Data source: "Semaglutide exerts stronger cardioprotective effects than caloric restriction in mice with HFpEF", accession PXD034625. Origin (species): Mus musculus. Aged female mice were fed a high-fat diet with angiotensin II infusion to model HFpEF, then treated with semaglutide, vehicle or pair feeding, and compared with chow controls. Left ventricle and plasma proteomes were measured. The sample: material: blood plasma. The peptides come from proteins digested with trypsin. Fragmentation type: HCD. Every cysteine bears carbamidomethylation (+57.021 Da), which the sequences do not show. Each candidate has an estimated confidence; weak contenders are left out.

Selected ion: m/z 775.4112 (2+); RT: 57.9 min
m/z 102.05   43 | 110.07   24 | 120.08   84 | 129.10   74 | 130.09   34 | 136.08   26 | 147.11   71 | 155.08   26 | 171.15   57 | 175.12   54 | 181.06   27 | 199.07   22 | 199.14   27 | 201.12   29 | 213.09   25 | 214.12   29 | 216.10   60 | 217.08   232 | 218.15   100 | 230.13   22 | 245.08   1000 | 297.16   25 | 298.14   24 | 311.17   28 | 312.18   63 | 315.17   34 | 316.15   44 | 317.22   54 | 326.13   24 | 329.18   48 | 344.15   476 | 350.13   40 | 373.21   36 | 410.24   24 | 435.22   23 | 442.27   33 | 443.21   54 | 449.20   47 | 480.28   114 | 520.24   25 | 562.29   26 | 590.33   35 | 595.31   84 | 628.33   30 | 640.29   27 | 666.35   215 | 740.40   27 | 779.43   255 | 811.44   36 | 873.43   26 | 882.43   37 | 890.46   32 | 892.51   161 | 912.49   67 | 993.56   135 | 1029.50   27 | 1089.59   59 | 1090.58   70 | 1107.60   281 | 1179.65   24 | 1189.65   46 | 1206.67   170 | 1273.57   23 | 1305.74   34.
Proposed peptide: DEVVNTLIADYVAK
Assignment confidence: 0.99
Mass error: +2.8 ppm | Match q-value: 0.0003 | From protein: Collectin-10 (Colec10, Q8CF98) | Position in protein: 188-201 | Species: Mus musculus
Fragment ions: 147.11: y1, 218.15: y2, 317.22: y3, 480.28: y4, 595.31: y5, 666.35: y6, 779.43: y7, 892.51: y8, 993.56: y9, 1107.60: y10, 1206.67: y11, 1305.74: y12, 245.08: b2, 344.15: b3, 443.21: b4, 129.10: y1-H2O, 130.09: y1-NH3, 201.12: y2-NH3, 1089.59: y10-H2O, 1090.58: y10-NH3, 1189.65: y11-NH3, 326.13: b3-H2O, 640.29: b6-H2O, 217.08: a2, 316.15: a3, 171.15: internal VV-CO, 199.14: internal VV, 214.12: internal VN, 216.10: internal NT, 297.16: internal VNT-H2O, 311.17: internal NTL-H2O, 315.17: internal VNT, 329.18: internal NTL, 350.13: internal ADY, 442.27: internal NTLI, 449.20: internal ADYV, 102.05: imm(E), 136.08: imm(Y)